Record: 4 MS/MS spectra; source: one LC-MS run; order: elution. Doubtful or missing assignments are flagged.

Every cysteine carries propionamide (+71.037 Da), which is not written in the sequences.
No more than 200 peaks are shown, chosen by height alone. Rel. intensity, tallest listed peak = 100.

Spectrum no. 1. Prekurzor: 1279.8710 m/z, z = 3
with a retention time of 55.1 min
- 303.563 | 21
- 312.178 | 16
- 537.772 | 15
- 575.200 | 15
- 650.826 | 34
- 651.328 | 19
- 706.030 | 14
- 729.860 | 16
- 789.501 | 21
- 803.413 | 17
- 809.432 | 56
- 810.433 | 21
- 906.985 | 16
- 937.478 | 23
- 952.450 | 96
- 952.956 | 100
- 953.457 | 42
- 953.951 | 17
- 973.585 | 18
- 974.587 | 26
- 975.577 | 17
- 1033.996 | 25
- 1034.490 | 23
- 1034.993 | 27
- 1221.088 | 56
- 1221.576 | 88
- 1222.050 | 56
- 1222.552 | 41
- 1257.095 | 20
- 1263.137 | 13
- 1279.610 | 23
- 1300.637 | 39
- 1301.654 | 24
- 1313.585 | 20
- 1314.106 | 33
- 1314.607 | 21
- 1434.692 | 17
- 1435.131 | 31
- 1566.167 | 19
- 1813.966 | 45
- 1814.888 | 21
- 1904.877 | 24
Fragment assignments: y(2) = 312.178 | y(9)++ = 537.772 | b(5) = 575.200 | y(11)++ = 650.826 | y(11)++ isotope = 651.328 | y(13)++ = 729.860 | y(7) = 809.432 | y(7) isotope = 810.433 | y(8) = 937.478 | y(17)++ = 952.450 | y(17)++ isotope = 952.956 | y(17)++ 2nd isotope = 953.457 | y(17)++ 3rd isotope = 953.951 | y(18)++ = 1033.996 | y(18)++ isotope = 1034.490 | y(18)++ 2nd isotope = 1034.993 | y(21)++ = 1221.088 | y(11) = 1300.637 | y(24)++ = 1313.585
Putative peptide: DGPMCMM[Oxidation]DNQGGAPNYYPNSFSAPEHQPSALEHR picked at isotope +2
P(correct): 40%
Next best: DGPMCM[Oxidation]MDNQGGAPNYYPNSFSAPEHQPSALEHR picked at isotope +2 (confidence 25%); DGPMCM[Oxidation]MDNQGGAPN[Deamidated]YYPNSFSAPEHQPSALEHR picked at isotope +1 (confidence 10%); DGPMCM[Oxidation]MDN[Deamidated]QGGAPNYYPNSFSAPEHQPSALEHR picked at isotope +1 (confidence 10%)

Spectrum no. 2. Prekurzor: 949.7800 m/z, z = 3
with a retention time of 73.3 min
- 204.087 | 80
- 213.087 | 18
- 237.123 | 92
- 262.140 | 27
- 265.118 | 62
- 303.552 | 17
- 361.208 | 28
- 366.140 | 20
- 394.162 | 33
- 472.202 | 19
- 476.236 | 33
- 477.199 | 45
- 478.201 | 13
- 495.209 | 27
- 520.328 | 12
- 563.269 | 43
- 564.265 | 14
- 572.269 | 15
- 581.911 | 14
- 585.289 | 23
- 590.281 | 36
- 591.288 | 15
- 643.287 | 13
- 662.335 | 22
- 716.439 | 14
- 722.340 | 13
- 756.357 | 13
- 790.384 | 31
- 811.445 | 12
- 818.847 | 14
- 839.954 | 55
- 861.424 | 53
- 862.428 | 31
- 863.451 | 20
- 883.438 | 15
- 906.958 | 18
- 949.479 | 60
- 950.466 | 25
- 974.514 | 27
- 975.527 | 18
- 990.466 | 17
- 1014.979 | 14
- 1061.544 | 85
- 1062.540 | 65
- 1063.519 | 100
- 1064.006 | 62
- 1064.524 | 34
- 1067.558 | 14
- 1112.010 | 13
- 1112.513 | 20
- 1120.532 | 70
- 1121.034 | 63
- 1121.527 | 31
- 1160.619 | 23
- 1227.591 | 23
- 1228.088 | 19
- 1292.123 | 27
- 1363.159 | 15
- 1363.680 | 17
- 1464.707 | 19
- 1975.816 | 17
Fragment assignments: a(2) = 237.123 | y(2) = 262.140 | b(2) = 265.118 | y(3) = 361.208 | b(3) = 394.162 | y(4) = 476.236 | b(4)-H2O = 477.199 | b(4)-H2O isotope = 478.201 | b(4) = 495.209 | y(5) = 563.269 | b(5)-H2O = 590.281 | b(5)-H2O isotope = 591.288 | y(6) = 662.335 | b(6) = 722.340 | y(7) = 790.384 | y(8) = 861.424 | y(8) isotope = 862.428 | y(9) = 974.514 | y(19)++ = 1014.979 | y(10) = 1061.544 | y(10) isotope = 1062.540 | y(20)++ = 1063.519 | y(21)-NH3++ = 1112.010 | y(21)-NH3++ isotope = 1112.513 | y(21)++ = 1120.532 | y(21)++ isotope = 1121.034 | y(21)++ 2nd isotope = 1121.527 | y(11) = 1160.619 | y(23)++ = 1227.591 | y(23)++ isotope = 1228.088 | y(24)++ = 1292.123
Putative peptide: TYETINPTDGSALCQVSLAQVSDVDK with a sodium ion in place of a proton (+21.982 Da); the site is not settled
P(correct): 90%
Source protein: 10-formyltetrahydrofolate dehydrogenase (ALDH1L1, E1BMG9)
Species: Bos taurus

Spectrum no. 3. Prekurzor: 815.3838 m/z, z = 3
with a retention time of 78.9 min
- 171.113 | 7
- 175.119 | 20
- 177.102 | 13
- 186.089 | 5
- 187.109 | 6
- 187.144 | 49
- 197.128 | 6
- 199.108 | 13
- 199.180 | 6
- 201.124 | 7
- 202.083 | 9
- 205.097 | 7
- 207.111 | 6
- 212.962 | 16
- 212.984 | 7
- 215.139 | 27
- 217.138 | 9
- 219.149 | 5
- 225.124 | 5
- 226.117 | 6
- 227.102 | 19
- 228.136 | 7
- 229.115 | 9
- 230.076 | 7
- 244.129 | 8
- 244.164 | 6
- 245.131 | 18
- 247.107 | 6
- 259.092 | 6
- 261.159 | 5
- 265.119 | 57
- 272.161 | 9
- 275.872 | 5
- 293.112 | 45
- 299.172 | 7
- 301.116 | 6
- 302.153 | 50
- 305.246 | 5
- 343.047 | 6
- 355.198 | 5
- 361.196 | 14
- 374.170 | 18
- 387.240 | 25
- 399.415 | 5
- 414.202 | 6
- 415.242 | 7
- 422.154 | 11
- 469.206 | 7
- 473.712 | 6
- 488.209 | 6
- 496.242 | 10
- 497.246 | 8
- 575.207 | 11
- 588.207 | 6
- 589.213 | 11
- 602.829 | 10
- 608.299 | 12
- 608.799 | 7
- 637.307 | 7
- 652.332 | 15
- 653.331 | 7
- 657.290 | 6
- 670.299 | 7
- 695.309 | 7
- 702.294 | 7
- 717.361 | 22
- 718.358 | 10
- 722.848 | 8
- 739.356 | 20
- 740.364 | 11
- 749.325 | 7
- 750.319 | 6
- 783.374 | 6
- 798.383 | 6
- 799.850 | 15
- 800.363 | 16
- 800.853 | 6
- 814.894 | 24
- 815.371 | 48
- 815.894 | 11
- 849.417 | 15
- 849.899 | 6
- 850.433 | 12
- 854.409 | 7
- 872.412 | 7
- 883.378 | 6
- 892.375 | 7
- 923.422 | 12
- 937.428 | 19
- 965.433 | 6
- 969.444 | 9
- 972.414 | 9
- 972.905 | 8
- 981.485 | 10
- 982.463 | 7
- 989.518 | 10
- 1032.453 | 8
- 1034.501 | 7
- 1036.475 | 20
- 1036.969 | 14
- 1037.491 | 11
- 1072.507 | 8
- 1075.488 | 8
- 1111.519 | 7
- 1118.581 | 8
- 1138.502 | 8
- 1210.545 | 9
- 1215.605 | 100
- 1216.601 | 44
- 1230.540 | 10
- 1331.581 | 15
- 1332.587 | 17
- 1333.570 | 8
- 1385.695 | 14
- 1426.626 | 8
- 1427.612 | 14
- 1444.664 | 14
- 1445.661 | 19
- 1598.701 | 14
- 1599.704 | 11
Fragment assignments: y(1) = 175.119 | a(2) = 187.144 | b(2)-H2O = 197.128 | b(2) = 215.139 | a(3) = 244.164 | b(3) = 272.161 | b(4)-H2O = 355.198 | y(2) = 361.196 | internal PEF = 374.170 | y(4) = 637.307 | y(11)++ = 749.325 | y(12)++ = 799.850 | y(5) = 800.363 | y(6) = 937.428 | b(11) = 1118.581 | y(8) = 1210.545 | b(12)-H2O = 1215.605 | b(12)-H2O isotope = 1216.601 | y(10) = 1426.626 | y(12) = 1598.701 | y(12) isotope = 1599.704
Putative peptide: TLGTPEFVTATDCVHYFEWR picked at isotope +1
P(correct): 99%
Mods: only the fixed ones
Explained intensity: 27%
Source protein: Cation-independent mannose-6-phosphate receptor (IGF2R, P08169)
Species: Bos taurus

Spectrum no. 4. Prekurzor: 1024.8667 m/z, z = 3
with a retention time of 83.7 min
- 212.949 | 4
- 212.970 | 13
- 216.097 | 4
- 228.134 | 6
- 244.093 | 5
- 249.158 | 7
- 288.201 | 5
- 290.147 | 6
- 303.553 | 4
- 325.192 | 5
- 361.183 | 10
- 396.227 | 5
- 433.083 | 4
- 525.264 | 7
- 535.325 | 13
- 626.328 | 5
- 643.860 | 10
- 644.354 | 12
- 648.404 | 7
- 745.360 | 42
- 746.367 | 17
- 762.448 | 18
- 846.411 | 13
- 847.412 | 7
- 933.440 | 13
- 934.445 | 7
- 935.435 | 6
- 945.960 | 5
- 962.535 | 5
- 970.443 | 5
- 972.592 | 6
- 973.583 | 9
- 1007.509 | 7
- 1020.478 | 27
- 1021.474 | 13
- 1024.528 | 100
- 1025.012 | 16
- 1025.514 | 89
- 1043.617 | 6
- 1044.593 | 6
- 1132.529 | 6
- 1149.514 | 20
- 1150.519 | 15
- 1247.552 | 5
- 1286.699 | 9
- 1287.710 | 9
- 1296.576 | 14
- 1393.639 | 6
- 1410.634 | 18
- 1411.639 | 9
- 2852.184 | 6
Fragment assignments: internal NE-CO = 216.097 | b(3) = 228.134 | internal NE = 244.093 | y(2) = 290.147 | b(4) = 325.192 | y(3) = 361.183 | internal PIANE = 525.264 | b(6) = 535.325 | b(7) = 648.404 | y(6) = 745.360 | y(6) isotope = 746.367 | b(8) = 762.448 | y(7) = 846.411 | y(7) isotope = 847.412 | y(8) = 933.440 | y(8) isotope = 934.445 | b(10) = 972.592 | y(9) = 1020.478 | y(9) isotope = 1021.474 | b(11) = 1043.617 | y(10) = 1149.514 | y(10) isotope = 1150.519 | b(13) = 1286.699 | b(13) isotope = 1287.710 | y(11) = 1296.576 | y(12) = 1410.634 | y(12) isotope = 1411.639
Putative peptide: VAGPPILNPIANEVYLNFESSTPCLADR picked at isotope +1
P(correct): 90%
Mods: only the fixed ones
Explained intensity: 49%
Source protein: Cation-independent mannose-6-phosphate receptor (IGF2R, P08169)
Species: Bos taurus

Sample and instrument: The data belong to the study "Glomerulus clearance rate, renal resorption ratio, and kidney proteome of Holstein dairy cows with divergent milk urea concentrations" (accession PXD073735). Sample source (organism): Bos taurus. Recorded for this sample: strain: German Holstein; material: kidney cortex and medulla; medium: total mixed ration, 15% crude protein. Cleaved with trypsin. Acquired on Q Exactive HF.